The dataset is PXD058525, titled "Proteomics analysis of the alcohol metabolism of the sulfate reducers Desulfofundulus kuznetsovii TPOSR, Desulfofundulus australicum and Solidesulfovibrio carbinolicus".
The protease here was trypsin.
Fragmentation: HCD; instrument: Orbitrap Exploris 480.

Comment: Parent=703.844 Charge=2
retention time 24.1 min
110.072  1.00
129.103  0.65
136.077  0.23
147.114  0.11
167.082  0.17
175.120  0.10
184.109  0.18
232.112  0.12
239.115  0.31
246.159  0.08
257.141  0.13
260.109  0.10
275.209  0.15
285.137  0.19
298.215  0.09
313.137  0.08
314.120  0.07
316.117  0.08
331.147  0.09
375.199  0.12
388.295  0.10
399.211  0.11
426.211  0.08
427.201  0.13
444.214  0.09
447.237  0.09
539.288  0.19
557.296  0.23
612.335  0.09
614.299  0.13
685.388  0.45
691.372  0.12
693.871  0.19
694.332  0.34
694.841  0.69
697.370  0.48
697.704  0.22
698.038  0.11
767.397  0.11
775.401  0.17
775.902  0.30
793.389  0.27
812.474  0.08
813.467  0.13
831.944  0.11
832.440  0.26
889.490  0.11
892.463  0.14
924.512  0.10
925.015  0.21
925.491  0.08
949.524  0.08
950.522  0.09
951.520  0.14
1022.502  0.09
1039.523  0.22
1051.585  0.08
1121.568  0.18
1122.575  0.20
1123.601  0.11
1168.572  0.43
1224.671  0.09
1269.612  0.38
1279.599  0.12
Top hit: HTEFVVGFDEAR
Probability: 0.99
Modifications: none; Monoisotopic mass: 1405.6626 Da; Explained intensity: 36%; Bond coverage: 9 of 11; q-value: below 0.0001; Protein match: asparagine synthase (glutamine-hydrolyzing) (asnB, A0A4P6HG57); Residues: 317-328
Peak annotations: 110.072 is immonium H, 694.841 is p-H2O^2, 1168.572 is y10, 1269.612 is y11, 694.332 is y6, 239.115 is b2, 793.389 is y7, 1039.523 is y9, 892.463 is y8, 614.299 is b5, 375.199 is y3, 175.120 is y1, 1022.502 is y9-NH3, 246.159 is y2, 316.117 is int DEA